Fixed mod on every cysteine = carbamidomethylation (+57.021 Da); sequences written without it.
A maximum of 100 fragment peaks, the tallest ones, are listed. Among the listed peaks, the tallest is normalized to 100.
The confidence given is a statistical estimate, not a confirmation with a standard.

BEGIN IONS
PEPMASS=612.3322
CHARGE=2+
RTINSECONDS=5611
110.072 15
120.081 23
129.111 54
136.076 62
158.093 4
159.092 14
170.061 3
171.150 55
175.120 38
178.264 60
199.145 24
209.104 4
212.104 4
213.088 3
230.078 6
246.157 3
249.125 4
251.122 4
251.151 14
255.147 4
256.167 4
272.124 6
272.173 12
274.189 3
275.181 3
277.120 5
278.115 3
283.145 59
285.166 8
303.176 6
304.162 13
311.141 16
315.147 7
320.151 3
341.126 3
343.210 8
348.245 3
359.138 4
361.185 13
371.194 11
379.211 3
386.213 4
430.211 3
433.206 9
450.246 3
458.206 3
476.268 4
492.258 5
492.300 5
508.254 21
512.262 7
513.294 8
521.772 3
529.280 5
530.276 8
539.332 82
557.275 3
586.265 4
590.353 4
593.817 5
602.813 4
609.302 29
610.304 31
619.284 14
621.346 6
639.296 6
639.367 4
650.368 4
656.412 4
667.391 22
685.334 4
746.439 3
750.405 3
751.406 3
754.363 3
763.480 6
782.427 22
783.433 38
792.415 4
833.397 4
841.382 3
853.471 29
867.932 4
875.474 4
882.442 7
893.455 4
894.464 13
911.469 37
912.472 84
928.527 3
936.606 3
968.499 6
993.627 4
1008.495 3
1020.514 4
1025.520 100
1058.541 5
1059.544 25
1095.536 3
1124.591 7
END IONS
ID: VVGDWQPVAPR, 0.99
Mass error: +3.3 ppm | Intensity explained: 34% | Bond coverage: 9 of 10 | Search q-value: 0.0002 | Protein's organism: Rhizobium etli
Interpreted peaks: 175.120: y1 | 272.173: y2 | 343.210: y3 | 539.332: y5 | 667.391: y6 | 853.471: y7 | 968.499: y8 | 1025.520: y9 | 1124.591: y10 | 199.145: b2 | 256.167: b3 | 371.194: b4 | 557.275: b5 | 685.334: b6 | 158.093: y1-NH3 | 255.147: y2-NH3 | 650.368: y6-NH3 | 1008.495: y9-NH3 | 171.150: a2 | 529.280: a5 | 272.124: int. VGD | 359.138: int. GDW | 458.206: int. VGDW | 159.092: Imm-W

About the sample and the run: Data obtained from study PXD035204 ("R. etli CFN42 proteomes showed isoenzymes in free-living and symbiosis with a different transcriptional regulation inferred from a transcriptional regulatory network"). Taxon: Rhizobium etli CFN 42. Experimental condition: strain: CFN42; material: bacteroids from root nodules; setting: symbiosis with Phaseolus vulgaris; time: 18 days post-inoculation. Proteolysis: trypsin. Fragmentation: HCD; instrument: LTQ.